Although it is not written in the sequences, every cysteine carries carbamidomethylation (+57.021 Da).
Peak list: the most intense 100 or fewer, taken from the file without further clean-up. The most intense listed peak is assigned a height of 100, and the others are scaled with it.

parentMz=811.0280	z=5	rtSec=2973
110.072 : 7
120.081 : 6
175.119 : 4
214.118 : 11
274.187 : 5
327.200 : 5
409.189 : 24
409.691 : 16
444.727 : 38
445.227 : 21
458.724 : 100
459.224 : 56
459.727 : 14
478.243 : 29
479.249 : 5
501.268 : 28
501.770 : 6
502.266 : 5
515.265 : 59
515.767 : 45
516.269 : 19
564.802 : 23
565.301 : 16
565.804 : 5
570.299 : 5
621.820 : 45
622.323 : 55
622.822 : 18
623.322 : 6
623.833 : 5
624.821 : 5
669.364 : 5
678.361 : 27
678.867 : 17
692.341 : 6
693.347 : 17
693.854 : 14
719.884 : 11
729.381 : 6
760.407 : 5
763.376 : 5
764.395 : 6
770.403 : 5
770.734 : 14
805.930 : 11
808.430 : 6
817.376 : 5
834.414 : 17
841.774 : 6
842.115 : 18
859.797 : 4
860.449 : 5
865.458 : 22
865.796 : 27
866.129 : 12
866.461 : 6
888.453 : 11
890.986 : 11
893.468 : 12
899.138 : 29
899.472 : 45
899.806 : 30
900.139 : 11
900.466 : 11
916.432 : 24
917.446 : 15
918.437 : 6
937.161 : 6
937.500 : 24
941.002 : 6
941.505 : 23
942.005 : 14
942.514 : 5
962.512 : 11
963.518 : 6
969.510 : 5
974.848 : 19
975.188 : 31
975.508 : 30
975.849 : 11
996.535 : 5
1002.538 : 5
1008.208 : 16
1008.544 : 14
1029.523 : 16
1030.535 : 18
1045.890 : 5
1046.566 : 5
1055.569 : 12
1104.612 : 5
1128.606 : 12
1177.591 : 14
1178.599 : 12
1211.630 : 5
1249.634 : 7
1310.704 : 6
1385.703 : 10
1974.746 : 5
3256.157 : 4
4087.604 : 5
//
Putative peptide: FFRDHGGVIVNITATLGNRGQALQVHAGSAKAAVDAMTR picked at isotope +1
Certainty: fairly confident, 85%
Also possible: none
Elemental formula: C175H285N57O52S
Intensity explained: 72%
Taxon: Homo sapiens
Observed mass: 4050.104 Da (M+1 peak)
Residues the ladder does not order: F1-G7, G17-V25, G28-A30, V34-D35, A36-T38
Identified fragments:
- 175.119: y_1
- 478.243: y_4
- 692.341: y_6
- 763.376: y_7
- 834.414: y_8
- 962.512: y_9
- 1177.591: y_12
- 624.821: y_13^2
- 1385.703: y_14
- 693.347: y_14^2
- 770.403: y_23^3
- 1211.630: y_24^2
- 841.774: y_25^3
- 865.458: y_26^3
- 899.138: y_27^3
- 974.848: y_29^3
- 817.376: b_7
- 409.189: b_7^2
- 916.432: b_8
- 458.724: b_8^2
- 1029.523: b_9
- 515.265: b_9^2
- 1128.606: b_10
- 564.802: b_10^2
- 621.820: b_11^2
- 678.361: b_12^2
- 764.395: b_14^2
- 669.364: b_12-18^2
- 719.884: b_13-18^2
- 805.930: b_15-18^2
- 890.986: b_17-18^2
- 214.118: internal-VN
- 327.200: internal-IVN
- 110.072: Imm-H
- 120.081: Imm-F
- 409.691: b_7^2+i
- 459.224: b_8^2+i
- 459.727: b_8^2+2i
- 479.249: y_4+i
- 515.767: b_9^2+i
- 516.269: b_9^2+2i
- 565.301: b_10^2+i
- 565.804: b_10^2+2i
- 622.323: b_11^2+i
- 622.822: b_11^2+2i
- 623.322: b_11^2+3i
- 678.867: b_12^2+i
- 693.854: y_14^2+i
- 770.734: y_23^3+i
- 842.115: y_25^3+i
- 865.796: y_26^3+i
- 866.129: y_26^3+2i
- 866.461: y_26^3+3i
- 899.472: y_27^3+i
- 899.806: y_27^3+2i
- 900.139: y_27^3+3i
- 963.518: y_9+i
- 975.188: y_29^3+i
- 1178.599: y_12+i

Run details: Sampled organism(s): Homo sapiens. Proteins were subjected to digestion with trypsin. Fragmentation technique: HCD.